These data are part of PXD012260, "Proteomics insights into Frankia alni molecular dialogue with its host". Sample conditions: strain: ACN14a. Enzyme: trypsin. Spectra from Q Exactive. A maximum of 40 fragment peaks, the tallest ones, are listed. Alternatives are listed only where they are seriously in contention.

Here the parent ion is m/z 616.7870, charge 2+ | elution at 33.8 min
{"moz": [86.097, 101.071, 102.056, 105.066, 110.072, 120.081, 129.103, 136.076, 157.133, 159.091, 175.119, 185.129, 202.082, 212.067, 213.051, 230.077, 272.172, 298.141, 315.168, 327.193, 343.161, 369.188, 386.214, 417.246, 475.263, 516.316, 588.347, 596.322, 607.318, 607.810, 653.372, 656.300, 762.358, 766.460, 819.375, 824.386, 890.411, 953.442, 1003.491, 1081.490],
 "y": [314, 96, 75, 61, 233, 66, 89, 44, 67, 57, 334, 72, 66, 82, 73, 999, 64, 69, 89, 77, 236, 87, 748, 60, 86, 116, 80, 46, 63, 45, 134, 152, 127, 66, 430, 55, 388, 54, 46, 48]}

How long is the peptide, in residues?
It has 12 residues.

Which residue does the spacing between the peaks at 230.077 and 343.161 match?
With a residue mass of 113.084, leucine or isoleucine (L/I) matches the gap of 113.084.

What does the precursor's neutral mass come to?
By the relation M = (m/z − 1.00728) × 2, M is 1231.559 Da.

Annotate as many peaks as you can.
175.119 -> y1 +R, 386.214 -> y3 +PN, 762.358 -> y7, 819.375 -> y8 +G, 890.411 -> y9 +A, 1003.491 -> y10 +I, 230.077 -> b2 +DN, 343.161 -> b3 +I, 369.188 -> y3-NH3, 212.067 -> b2-H2O, 213.051 -> b2-NH3, 202.082 -> a2, 315.168 -> a3, 157.133 -> int IA-CO, 185.129 -> int IA, 86.097 -> imm. L/I, 120.081 -> imm. F

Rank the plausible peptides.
{"DNIAGFGGDPNR": "99%"}
Looks chimeric with: SAERPDPAEQLHVLER/3 at m/z 616.32, with 417.246 -> y3, 516.316 -> y4, 653.372 -> y5, 656.300 -> b6, 766.460 -> y6, 824.386 -> b8, 1081.490 -> b10